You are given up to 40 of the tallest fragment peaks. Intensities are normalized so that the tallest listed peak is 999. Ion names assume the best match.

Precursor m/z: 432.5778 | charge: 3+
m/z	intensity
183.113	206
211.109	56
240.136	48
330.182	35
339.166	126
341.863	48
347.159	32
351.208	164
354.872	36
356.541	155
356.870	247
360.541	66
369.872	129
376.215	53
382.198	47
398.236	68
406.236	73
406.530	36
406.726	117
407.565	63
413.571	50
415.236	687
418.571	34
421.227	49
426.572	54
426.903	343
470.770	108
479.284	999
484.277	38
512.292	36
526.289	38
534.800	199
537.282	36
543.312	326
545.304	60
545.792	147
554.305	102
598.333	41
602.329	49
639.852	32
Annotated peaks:
479.284,y8++
415.236,y7++
426.903,prec-NH3+++
543.312,y9++
183.113,a2
534.800,y9-NH3++
351.208,y6++
545.792,b9-NH3++
339.166,b3
406.726,y7-NH3++
470.770,y8-NH3++
554.305,b9++
545.304,y5
211.109,b2
426.572,prec-H2O+++
376.215,b6++
602.329,b10-NH3++
Leading candidate: [Gln->pyro-Glu]-QVQKQRARELG
ID confidence: firm, 99%
Next best: none found
Chemical formula: C54H94N20O17
Theoretical neutral mass: 1294.7106 Da
Precursor error: +0.8 ppm
Backbone bonds with an ion: 6 of 10
Protein's organism: Homo sapiens
Order not shown by the fragments: Q1-V2, A7-E9, L10-G11

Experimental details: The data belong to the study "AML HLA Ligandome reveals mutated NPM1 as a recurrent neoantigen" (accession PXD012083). This one is from Homo sapiens. Experimental condition: material: peripheral blood mononuclear cells; clinical group: acute myeloid leukemia; extract: HLA-bound peptides (immunoprecipitation). The peptides were analyzed without enzymatic digestion. Dissociation method: CID.